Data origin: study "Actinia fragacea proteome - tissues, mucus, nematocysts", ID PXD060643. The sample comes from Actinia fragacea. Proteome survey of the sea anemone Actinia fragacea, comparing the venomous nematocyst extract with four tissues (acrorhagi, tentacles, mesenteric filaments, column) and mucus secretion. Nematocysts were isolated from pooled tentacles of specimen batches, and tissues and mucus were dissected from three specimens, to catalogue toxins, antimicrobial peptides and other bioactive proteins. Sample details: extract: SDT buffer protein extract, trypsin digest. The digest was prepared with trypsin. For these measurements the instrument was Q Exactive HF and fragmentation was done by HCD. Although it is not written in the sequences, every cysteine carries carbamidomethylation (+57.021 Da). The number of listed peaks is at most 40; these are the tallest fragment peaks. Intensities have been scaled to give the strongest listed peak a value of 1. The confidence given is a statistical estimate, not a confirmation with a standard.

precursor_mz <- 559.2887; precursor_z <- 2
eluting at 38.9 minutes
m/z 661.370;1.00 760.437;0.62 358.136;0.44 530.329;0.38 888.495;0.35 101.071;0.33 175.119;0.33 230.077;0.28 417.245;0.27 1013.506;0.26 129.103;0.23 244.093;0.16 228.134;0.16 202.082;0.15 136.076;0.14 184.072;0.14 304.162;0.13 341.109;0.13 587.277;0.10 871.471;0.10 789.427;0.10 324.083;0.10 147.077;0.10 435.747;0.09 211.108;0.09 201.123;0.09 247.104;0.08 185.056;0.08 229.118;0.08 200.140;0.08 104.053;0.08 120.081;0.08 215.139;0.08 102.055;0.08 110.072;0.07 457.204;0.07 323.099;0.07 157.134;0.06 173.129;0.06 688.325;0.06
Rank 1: NDQVMLLER
Estimated confidence: confident
PTMs: none
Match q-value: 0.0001
Peptide ends: one end was not made by the enzyme
Order not shown by the fragments: N1-D2
Peaks accounted for: imm Q (101.071), imm E (102.055), imm M (104.053), y1 (175.119), internal-QV-CO (200.140), a2 (202.082), internal-QV (228.134), b2 (230.077), internal-DQ (244.093), y2 (304.162), b3-NH3 (341.109), b3 (358.136), y3 (417.245), y7-H2O^2 (435.747), b4 (457.204), y4 (530.329), y5 (661.370), y6 (760.437), y7-NH3 (871.471), y7 (888.495)